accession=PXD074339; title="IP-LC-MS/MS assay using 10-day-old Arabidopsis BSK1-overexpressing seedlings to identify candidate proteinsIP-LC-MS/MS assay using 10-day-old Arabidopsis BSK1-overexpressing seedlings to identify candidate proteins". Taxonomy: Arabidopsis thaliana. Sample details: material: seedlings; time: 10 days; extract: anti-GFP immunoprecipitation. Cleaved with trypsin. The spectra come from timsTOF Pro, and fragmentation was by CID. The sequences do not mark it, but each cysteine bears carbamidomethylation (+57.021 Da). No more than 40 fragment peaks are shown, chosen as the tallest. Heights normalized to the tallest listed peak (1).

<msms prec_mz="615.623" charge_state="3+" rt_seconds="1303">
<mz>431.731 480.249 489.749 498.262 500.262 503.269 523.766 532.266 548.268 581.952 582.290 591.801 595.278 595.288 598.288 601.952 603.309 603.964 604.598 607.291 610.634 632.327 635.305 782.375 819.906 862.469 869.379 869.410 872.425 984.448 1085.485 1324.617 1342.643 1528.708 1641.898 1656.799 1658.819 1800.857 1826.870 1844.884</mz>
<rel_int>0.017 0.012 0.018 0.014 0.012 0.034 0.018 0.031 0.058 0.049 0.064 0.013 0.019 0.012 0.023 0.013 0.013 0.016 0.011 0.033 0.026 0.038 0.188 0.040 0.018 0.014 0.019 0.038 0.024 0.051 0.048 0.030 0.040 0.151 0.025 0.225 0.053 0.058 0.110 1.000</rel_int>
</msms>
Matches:
  TSKWEKTDSFSCNVR 0.99
Neutral mass: 1843.847 Da
Ions assigned: 503.269 b4; 532.266 b9 2+; 548.268 y4; 581.952 y14 3+; 582.290 y14 3+ iso1; 598.288 y10-H2O 2+; 607.291 y10 2+; 635.305 y5; 782.375 y6; 819.906 y13-H2O 2+; 869.410 y7; 872.425 y14 2+; 984.448 y8; 1085.485 y9; 1324.617 y11-H2O; 1342.643 y11; 1528.708 y12; 1656.799 y13; 1844.884 precursor